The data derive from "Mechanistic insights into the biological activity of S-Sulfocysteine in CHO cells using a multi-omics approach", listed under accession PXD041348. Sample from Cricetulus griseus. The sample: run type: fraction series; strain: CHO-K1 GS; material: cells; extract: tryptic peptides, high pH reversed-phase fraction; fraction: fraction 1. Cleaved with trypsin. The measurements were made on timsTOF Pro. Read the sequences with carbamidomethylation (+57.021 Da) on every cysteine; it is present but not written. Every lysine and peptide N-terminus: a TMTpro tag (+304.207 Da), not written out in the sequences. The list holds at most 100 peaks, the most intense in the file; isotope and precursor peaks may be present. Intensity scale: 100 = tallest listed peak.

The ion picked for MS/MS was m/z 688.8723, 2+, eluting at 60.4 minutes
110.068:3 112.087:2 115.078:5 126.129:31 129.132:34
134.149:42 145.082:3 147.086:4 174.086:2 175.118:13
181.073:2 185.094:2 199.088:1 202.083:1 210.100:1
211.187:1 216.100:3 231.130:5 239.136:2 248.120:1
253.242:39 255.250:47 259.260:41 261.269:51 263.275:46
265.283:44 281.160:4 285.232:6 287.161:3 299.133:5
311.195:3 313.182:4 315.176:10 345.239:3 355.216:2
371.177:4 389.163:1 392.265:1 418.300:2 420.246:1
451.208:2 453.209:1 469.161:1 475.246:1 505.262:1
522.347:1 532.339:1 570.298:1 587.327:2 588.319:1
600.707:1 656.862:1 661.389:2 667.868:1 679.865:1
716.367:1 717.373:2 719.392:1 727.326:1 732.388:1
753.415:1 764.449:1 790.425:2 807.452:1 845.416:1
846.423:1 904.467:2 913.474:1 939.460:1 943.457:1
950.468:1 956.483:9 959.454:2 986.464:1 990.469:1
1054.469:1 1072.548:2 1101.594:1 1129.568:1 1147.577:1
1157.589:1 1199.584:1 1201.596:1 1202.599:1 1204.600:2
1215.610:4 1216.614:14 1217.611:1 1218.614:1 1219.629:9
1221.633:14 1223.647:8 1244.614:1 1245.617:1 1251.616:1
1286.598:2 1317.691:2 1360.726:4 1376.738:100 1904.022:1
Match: LNEENQGLR
Match confidence: 90%
PTMs: only the fixed ones | Elemental formula: C51[13C]7H98N16[15N]2O20 | Theoretical neutral mass: 1375.7380 Da | Explained intensity: 35% | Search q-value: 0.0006 | Observed mass: 1375.730 Da | Stretches of unproven order: Q6-L8
Marked peaks: 112.087 is immonium R-NH3, 126.129 is reporter ion, 129.132 is reporter ion, 134.149 is reporter ion, 175.118 is y(1), 418.300 is b(1), 532.339 is b(2), 570.298 is y(5)-NH3, 587.327 is y(5), 661.389 is b(3), 679.865 is prec-H2O++, 716.367 is y(6), 790.425 is b(4), 845.416 is y(7), 846.423 is y(7) isotope, 904.467 is b(5), 959.454 is y(8), 1376.738 is prec